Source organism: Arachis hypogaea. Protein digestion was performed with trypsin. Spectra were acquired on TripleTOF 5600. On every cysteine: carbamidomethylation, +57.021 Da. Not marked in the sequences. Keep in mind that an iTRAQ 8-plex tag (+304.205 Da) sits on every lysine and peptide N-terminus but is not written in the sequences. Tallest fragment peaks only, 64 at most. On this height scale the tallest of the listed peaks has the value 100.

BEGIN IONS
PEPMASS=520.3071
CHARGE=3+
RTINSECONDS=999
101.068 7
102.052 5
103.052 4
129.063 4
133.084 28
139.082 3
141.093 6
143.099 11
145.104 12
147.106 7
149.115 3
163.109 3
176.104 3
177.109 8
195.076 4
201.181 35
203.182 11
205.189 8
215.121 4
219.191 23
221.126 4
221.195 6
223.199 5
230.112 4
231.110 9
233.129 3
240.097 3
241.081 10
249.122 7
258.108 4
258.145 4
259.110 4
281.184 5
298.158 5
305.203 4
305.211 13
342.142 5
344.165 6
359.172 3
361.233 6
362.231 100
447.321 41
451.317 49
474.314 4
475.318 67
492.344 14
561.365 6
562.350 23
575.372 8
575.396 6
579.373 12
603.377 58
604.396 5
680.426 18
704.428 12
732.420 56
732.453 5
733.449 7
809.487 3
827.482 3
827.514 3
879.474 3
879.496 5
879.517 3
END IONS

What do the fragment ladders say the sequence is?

The precursor, m/z 520.3071 with charge state 3+, has neutral mass 1557.899 Da.

Series: y; read from: C-terminus; start: water plus a proton (19.018):
y1 451.317: +432.299 = K(+304.21)
y2 579.373: +128.056 = Q
y3 680.426: +101.053 = T
y4 827.482: +147.056 = F
Remaining mass between the last y ion and MH+: 731.42 = a gap (residues unknown)

b series, N-terminal residue first, counted from a proton (1.007):
b1 362.231: +361.224 = G with the terminal +304.21
b2 475.318: +113.087 = L/I
b3 603.377: +128.059 = Q
b4 732.420: +129.043 = E
b5 879.496: +147.076 = F
Between the last b ion and the whole peptide (MH+ - H2O): 661.40 = a gap (residues unknown)

Assigned peptide GLQEFTQK, theoretical mass 1557.898 Da. Telling L from I takes more than these masses.

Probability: 99%
Ions assigned: y1 = 451.317, y2 = 579.373, y3 = 680.426, y4 = 827.482, b1 = 362.231, b2 = 475.318, b3 = 603.377, b4 = 732.420, b5 = 879.496, y2-18 = 561.365, y2-17 = 562.350, y4-18 = 809.487, a2 = 447.321, a3 = 575.372, a4 = 704.428, internal-FT-28 = 221.126, internal-TQ = 230.112, internal-QE-18 = 240.097, internal-FT = 249.122, internal-QE = 258.108, intact tag = 305.211